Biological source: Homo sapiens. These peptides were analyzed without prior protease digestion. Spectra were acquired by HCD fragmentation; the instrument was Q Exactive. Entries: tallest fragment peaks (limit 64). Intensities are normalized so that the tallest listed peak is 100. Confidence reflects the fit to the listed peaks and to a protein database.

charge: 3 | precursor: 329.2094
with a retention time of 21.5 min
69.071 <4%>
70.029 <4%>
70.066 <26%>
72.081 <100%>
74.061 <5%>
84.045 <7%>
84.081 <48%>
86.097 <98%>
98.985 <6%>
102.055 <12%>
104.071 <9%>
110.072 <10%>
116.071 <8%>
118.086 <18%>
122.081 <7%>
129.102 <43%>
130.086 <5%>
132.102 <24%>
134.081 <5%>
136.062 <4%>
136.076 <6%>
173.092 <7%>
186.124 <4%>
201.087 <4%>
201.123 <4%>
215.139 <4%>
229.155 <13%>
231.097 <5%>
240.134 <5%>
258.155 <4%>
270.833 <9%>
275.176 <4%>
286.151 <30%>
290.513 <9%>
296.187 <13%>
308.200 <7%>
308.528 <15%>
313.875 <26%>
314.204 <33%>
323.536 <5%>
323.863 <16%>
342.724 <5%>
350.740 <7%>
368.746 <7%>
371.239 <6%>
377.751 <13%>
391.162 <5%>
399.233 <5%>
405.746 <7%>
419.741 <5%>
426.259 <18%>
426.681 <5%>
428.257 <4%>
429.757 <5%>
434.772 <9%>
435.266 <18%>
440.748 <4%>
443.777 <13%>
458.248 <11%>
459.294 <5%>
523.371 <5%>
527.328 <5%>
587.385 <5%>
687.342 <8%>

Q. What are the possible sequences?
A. REIKKVNV [firm]

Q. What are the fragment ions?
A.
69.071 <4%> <unassigned>
70.029 <4%> <unassigned>
70.066 <26%> <unassigned>
72.081 <100%> <imm(V)>
74.061 <5%> <unassigned>
84.045 <7%> <imm(E-H2O)>
84.081 <48%> <imm(K-NH3)>
86.097 <98%> <imm(L/I)>
98.985 <6%> <unassigned>
102.055 <12%> <imm(E)>
104.071 <9%> <unassigned>
110.072 <10%> <unassigned>
116.071 <8%> <unassigned>
118.086 <18%> <y1>
122.081 <7%> <unassigned>
129.102 <43%> <unassigned>
130.086 <5%> <unassigned>
132.102 <24%> <unassigned>
134.081 <5%> <unassigned>
136.062 <4%> <unassigned>
136.076 <6%> <unassigned>
173.092 <7%> <unassigned>
186.124 <4%> <unassigned>
201.087 <4%> <unassigned>
201.123 <4%> <unassigned>
215.139 <4%> <unassigned>
229.155 <13%> <unassigned>
231.097 <5%> <unassigned>
240.134 <5%> <unassigned>
258.155 <4%> <a2>
270.833 <9%> <unassigned>
275.176 <4%> <unassigned>
286.151 <30%> <b2>
290.513 <9%> <unassigned>
296.187 <13%> <unassigned>
308.200 <7%> <unassigned>
308.528 <15%> <unassigned>
313.875 <26%> <unassigned>
314.204 <33%> <unassigned>
323.536 <5%> <prec-NH3+++>
323.863 <16%> <unassigned>
342.724 <5%> <unassigned>
350.740 <7%> <y6++>
368.746 <7%> <b6-H2O++>
371.239 <6%> <a3>
377.751 <13%> <b6++>
391.162 <5%> <unassigned>
399.233 <5%> <b3>
405.746 <7%> <unassigned>
419.741 <5%> <unassigned>
426.259 <18%> <b7-NH3++>
426.681 <5%> <unassigned>
428.257 <4%> <unassigned>
429.757 <5%> <unassigned>
434.772 <9%> <b7++>
435.266 <18%> <unassigned>
440.748 <4%> <unassigned>
443.777 <13%> <unassigned>
458.248 <11%> <unassigned>
459.294 <5%> <y4>
523.371 <5%> <unassigned>
527.328 <5%> <b4>
587.385 <5%> <y5>
687.342 <8%> <unassigned>

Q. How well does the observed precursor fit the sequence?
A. The calculated value is m/z 329.2099, and the resulting error is -1.7 ppm.

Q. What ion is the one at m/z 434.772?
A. The signal at m/z 434.772 corresponds to b7++, namely the first 7 residues (REIKKVN), charge 2+.